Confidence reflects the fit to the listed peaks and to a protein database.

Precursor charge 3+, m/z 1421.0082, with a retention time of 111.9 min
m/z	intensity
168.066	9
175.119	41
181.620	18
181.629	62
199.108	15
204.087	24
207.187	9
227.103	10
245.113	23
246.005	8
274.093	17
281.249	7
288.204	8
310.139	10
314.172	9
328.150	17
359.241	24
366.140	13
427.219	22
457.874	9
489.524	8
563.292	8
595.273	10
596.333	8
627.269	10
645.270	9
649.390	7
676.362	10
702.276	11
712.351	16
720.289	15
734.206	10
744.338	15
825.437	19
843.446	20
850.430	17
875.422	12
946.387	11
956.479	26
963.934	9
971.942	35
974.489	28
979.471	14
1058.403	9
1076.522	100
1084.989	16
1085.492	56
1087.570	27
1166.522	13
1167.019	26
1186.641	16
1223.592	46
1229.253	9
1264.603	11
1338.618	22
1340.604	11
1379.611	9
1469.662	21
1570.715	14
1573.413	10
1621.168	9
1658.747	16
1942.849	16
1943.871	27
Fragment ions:
| m/z | ion |
|---|---|
| 175.119 | y1 +R |
| 288.204 | y2 +L |
| 359.241 | y3 +A |
| 676.362 | y6 +TTD |
| 850.430 | y8 +SS |
| 979.471 | y9 +E |
| 1076.522 | y10 +P |
| 1223.592 | y11 +F |
| 1338.618 | y12 +D |
| 1469.662 | y13 +M |
| 1570.715 | y14 +T |
| 971.942 | y18++ |
| 1084.989 | y20++ +PE |
| 1166.522 | y21++ +Y |
| 843.446 | b8 |
| 974.489 | b9 +M |
| 1087.570 | b10 +L |
| 1186.641 | b11 +V |
| 712.351 | b7-H2O |
| 825.437 | b8-H2O |
| 956.479 | b9-H2O |
| 199.108 | internal-TP |
| 227.103 | internal-PE |
| 310.139 | internal-ETP-H2O |
| 314.172 | internal-LEA |
| 328.150 | internal-ETP |
| 427.219 | internal-PTEV |
| 1167.019 | y21++ isotope |
Proposed peptide: VLEASETLMLVSETPTEVYPEPSTSTMDFPESSTTDALR (confidence 0.99)
Modified residues: none; Chemical formula: C183H290N42O70S2; Calculated monoisotopic mass: 4259.9865 Da; Precursor mass error: +3.8 ppm; Intensity explained: 55%; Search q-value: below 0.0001

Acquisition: organism=Cricetulus griseus. The sample: strain: CHO-K1GS (non-antibody producing); material: cell pellet; medium: CD FortiCHO with 4 mM L-glutamine; treatment: cycloheximide before harvest; dose: 100 µg/ml for 5 min; time: 96 h (exponential phase). The proteins had been digested by trypsin. The instrument in this experiment was Orbitrap Eclipse; ions were fragmented by HCD.